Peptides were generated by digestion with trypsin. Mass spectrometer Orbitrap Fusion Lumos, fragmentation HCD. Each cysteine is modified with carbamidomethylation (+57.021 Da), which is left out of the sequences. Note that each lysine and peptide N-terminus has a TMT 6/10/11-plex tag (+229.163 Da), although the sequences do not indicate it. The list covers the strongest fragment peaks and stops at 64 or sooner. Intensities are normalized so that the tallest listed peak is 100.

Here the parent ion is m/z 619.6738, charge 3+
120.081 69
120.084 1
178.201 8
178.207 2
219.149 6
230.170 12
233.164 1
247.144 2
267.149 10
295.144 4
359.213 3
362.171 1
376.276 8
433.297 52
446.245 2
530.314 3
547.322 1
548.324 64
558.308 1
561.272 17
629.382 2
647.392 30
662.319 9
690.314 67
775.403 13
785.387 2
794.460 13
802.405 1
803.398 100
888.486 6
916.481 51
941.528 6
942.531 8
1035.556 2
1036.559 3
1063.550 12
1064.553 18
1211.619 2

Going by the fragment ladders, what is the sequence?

With m/z 619.6738 and charge 3+, the precursor has a neutral mass of 1856.000 Da.

y series, C-terminal end first, starting from the mass of water plus a proton (19.018):
y1 376.276: +357.258 = K(+229.16)
y2 433.297: +57.021 = G
y3 548.324: +115.027 = tentatively D
y4 647.392: +99.068 = V
y5 794.460: +147.068 = F
y6 941.528: +147.068 = F
Delta (MH+ - last y): 915.48 = a stretch that the mass alone does not identify

b ions in order from the N-terminus, measured from a proton (1.007):
b1 359.213: +358.206 = E with the terminal +229.16
b2 446.245: +87.032 = S
b3 561.272: +115.027 = D
b4 690.314: +129.042 = E
b5 803.398: +113.084 = L/I
b6 916.481: +113.083 = L/I
b7 1063.550: +147.069 = F

Reading, N- to C-terminus: ESDELLFFV<115.027>GK (unresolved stretches are given as masses). L stands for leucine or isoleucine, which have the same mass.

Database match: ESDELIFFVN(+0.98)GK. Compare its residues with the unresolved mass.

115.027 Da is N(+0.98), whose residues add up to 115.027.
Calculated mass 1855.997 Da; observed 1856.000 Da.

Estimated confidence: almost certain, 99%
Labelled peaks: 376.276 y_1; 433.297 y_2; 548.324 y_3; 647.392 y_4; 794.460 y_5; 941.528 y_6; 359.213 b_1; 446.245 b_2; 561.272 b_3; 690.314 b_4; 803.398 b_5; 916.481 b_6; 1063.550 b_7; 530.314 y_3-H2O; 629.382 y_4-H2O; 785.387 b_5-H2O; 662.319 a_4; 775.403 a_5; 888.486 a_6; 1035.556 a_7; 219.149 FV-CO internal; 247.144 FV internal; 267.149 FF-CO internal; 295.144 FF internal; 362.171 FVN(+0.98) internal; 120.081 imm F; 230.170 tag ion